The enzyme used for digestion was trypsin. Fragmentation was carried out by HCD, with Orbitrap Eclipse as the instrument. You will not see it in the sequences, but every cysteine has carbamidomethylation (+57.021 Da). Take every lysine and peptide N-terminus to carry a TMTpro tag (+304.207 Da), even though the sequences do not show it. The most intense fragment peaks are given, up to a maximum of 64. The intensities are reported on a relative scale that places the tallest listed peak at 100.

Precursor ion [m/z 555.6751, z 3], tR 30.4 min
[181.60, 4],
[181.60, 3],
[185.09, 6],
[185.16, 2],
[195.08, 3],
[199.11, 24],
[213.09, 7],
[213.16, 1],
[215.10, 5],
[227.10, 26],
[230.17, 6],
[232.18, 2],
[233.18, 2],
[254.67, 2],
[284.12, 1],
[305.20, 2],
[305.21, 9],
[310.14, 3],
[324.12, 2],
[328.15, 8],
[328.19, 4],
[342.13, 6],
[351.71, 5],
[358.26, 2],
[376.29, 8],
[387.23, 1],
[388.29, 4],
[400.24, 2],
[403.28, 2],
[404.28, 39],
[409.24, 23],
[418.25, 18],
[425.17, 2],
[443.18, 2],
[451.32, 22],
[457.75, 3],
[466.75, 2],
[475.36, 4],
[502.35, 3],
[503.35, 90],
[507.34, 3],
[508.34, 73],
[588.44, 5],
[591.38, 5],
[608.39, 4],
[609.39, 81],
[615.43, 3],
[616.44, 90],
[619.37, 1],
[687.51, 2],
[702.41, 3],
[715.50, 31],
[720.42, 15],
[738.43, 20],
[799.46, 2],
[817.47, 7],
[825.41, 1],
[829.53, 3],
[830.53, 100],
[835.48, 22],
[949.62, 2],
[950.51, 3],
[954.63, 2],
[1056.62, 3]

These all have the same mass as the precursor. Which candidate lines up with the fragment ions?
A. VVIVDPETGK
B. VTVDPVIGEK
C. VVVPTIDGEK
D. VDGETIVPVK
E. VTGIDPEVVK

A
How many b and y ions match? 15 for A, 2 for B, 3 for C, 2 for D and 2 for E.

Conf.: 0.99
Fragment matches: 185.09 is internal DP-CO, 185.16 is internal VI-CO, 199.11 is internal PE-CO, 213.09 is internal DP, 213.16 is internal VI, 215.10 is internal VD, 227.10 is internal PE, 254.67 is y2++, 305.20 is y3++, 305.21 is intact tag, 310.14 is internal PET-H2O, 324.12 is internal DPE-H2O, 328.15 is internal PET, 328.19 is internal IVD, 342.13 is internal DPE, 376.29 is a1, 404.28 is b1, 409.24 is y5-H2O++, 418.25 is y5++, 443.18 is internal DPET, 451.32 is y1, 466.75 is y6-H2O++, 475.36 is a2, 503.35 is b2, 508.34 is y2, 588.44 is a3, 591.38 is y3-H2O, 609.39 is y3, 616.44 is b3, 687.51 is a4, 715.50 is b4, 720.42 is y4-H2O, 738.43 is y4, 817.47 is y5-H2O, 830.53 is b5, 835.48 is y5, 950.51 is y6, 1056.62 is b7